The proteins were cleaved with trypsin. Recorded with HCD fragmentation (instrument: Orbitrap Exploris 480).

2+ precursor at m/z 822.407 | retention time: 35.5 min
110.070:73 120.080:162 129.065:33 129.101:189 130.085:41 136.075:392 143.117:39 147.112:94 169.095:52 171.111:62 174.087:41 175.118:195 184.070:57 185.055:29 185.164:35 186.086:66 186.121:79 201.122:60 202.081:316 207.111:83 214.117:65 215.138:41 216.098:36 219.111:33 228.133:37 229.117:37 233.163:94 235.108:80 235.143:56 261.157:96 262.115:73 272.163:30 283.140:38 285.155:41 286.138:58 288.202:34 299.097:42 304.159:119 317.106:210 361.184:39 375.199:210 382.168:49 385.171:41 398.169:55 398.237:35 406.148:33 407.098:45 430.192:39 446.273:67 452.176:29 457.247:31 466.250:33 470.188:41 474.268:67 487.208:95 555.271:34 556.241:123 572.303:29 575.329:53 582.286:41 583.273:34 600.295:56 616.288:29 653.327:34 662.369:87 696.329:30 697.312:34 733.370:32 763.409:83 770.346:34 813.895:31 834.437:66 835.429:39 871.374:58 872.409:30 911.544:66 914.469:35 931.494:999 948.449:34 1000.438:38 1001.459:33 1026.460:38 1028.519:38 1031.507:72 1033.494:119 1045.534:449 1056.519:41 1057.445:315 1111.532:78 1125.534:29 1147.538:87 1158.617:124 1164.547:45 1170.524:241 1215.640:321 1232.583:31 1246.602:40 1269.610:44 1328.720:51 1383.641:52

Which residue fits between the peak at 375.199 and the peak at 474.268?
The gap equals 99.069 and corresponds to valine (V), which has a residue mass of 99.068.

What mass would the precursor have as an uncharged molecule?
1642.799 Da. Working: subtract the proton mass 1.00728 from the m/z, then multiply by 2.

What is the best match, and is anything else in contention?
IFNVLGETVDHDER
Confidence in the match: confident

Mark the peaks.
- y9, 1057.445
- y10, 1170.524
- b3, 375.199
- y1, 175.118
- imm F, 120.080
- y4, 556.241
- y2, 304.159
- b2, 261.157
- a2, 233.163
- imm H, 110.070
- b4, 474.268
- a4, 446.273
- y7, 871.374
- y12, 1383.641
- y11, 1269.610
- int. FNV, 361.184
- y8, 1000.438
- y6, 770.346
- b4-17, 457.247
- precursor-17^2, 813.895
Probably mixed in: NSDLGLNPATSGMVIR (2+, m/z 822.93): b2 202.081, y2 288.202, b3 317.106, b4 430.192, b5 487.208, y5 575.329, b6 600.295, y7 763.409, y9 931.494, y10 1045.534, y11 1158.617, y12 1215.640, y13 1328.720